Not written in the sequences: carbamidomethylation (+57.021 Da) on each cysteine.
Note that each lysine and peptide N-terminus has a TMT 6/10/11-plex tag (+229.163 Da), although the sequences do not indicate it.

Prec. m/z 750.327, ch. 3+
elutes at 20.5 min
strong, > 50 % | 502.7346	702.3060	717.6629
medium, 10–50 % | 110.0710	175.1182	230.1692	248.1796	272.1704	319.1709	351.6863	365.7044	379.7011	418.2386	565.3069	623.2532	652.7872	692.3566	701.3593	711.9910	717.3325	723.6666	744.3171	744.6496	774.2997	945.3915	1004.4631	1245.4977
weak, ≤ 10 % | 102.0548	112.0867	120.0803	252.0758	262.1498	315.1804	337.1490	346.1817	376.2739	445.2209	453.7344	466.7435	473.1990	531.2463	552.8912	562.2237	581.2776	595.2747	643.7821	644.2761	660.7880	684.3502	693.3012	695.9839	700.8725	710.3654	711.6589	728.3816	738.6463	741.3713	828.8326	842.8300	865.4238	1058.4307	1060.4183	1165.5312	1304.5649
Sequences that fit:
1) RENEMDGQDY[Phospho]HFVGSR (99%)
Chemical formula: C88[13C]4H139N27[15N]O34PS; Calculated mass: 2247.9571 Da; Bonds covered: 13 of 15; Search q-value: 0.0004; From protein: Disks large homolog 3 isoform X4 (dlg3, A0A8M9QGS1); Location: 779-794
Annotated peaks: {"502.7346": "b6^2+", "717.6629": "precursor-98^3+", "744.6496": "precursor-17^3+", "652.7872": "b9^2+", "175.1182": "y1", "565.3069": "y5", "110.0710": "Imm-H", "319.1709": "y3", "1245.4977": "y10", "418.2386": "y4", "744.3171": "precursor-18^3+", "230.1692": "intact tag", "1004.4631": "b6", "379.7011": "b4^2+", "945.3915": "y7", "623.2532": "y10^2+", "774.2997": "b10^2+", "351.6863": "y6^2+", "473.1990": "y7^2+", "262.1498": "y2", "595.2747": "b8^2+", "644.2761": "b9-17^2+", "1060.4183": "y8", "842.8300": "b11^2+", "741.3713": "b4-17", "112.0867": "Imm-R-17", "445.2209": "b5^2+", "643.7821": "b9-18^2+", "684.3502": "y6-18", "531.2463": "b7^2+", "102.0548": "Imm-E", "120.0803": "Imm-F", "1304.5649": "b9", "315.1804": "b3^2+"}

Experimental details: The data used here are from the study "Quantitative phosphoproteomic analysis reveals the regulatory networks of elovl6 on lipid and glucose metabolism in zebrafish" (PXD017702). Sample organism: Danio rerio. Enzyme: trypsin. Measured on Q Exactive Plus (HCD).